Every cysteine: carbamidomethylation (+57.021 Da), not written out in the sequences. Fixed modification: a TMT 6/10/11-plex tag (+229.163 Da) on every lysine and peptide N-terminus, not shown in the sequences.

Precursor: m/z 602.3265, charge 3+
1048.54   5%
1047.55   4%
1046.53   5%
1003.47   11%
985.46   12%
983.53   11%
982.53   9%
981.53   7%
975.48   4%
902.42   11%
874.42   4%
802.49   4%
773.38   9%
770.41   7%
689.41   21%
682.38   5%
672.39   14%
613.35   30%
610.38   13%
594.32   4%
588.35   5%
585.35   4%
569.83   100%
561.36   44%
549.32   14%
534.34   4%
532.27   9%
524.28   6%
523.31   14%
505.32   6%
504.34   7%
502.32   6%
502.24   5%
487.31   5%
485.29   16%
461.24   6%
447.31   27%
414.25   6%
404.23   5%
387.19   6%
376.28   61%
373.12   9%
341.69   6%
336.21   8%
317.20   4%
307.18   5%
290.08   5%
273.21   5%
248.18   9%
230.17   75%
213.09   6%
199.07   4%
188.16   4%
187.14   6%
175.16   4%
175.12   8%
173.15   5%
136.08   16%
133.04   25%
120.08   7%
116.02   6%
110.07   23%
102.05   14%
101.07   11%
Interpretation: PSAQCETLQGQK - almost certain, 99%
Molecular formula: C70[13C]8H131N19[15N]2O25S
Theoretical neutral mass: 1803.9555 Da
Error: +1.2 ppm
Matched intensity: 46%
Bond coverage: 9 of 11
Matched peaks:
* 101.07 = Q immonium
* 102.05 = E immonium
* 133.04 = C(cam) immonium
* 230.17 = cleaved tag
* 376.28 = y1
* 414.25 = b2
* 485.29 = b3
* 487.31 = y2-NH3
* 561.36 = y3
* 585.35 = a4
* 613.35 = b4
* 672.39 = y4-NH3
* 689.41 = y4
* 773.38 = b5
* 802.49 = y5
* 902.42 = b6
* 975.48 = a7
* 985.46 = b7-H2O
* 1003.47 = b7

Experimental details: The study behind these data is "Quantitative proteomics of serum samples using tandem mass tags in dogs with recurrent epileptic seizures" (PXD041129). Organism of origin: Canis lupus. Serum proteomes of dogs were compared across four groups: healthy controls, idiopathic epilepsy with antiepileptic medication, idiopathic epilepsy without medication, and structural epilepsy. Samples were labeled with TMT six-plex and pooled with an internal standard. Protease: trypsin. Run on Q Exactive.